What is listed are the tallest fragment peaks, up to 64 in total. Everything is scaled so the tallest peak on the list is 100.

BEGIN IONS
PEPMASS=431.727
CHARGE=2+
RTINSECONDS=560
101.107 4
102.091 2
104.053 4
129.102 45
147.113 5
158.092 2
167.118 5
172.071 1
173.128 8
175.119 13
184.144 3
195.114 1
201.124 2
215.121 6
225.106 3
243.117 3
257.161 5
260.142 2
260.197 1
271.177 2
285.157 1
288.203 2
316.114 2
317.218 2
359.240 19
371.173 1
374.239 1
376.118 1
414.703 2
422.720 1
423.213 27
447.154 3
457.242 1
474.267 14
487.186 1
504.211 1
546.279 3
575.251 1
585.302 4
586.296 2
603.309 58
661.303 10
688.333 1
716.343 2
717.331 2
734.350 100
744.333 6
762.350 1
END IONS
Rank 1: KMEDAIR (confidence 99%)
Modifications: none | Formula: C35H63N11O12S | Bond coverage: 6 of 6 | Protein match: RNP-1 like RNA-binding protein (Amuc_0967, B2UQR4) | Protein positions: 149-155 | Species: Akkermansia muciniphila | Observed mass: 861.439 Da | Residues the ladder does not order: none
Assignments:
ion	m/z
y6	734.350
y5	603.309
prec-NH3++	423.213
y3	359.240
y4	474.267
y1	175.119
a1	101.107
immonium M	104.053
y5-H2O	585.302
b2-NH3	243.117
MEDA internal	447.154
y2-NH3	271.177
y1-NH3	158.092
b2	260.142
y6-H2O	716.343
EDA internal	316.114
y2	288.203
b4	504.211
b4-NH3	487.186
MED internal	376.118
prec-H2O++	422.720
y4-NH3	457.242
b6	688.333
b3-H2O	371.173
b5	575.251

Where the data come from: Sample organism: Akkermansia muciniphila ATCC BAA-835. Experimental condition: strain: MucT (ATCC BAA-835); material: cells; medium: basal medium; treatment: vehicle control; time: 12 h. Protein digestion was performed with trypsin. These are HCD spectra acquired on Orbitrap Exploris 480.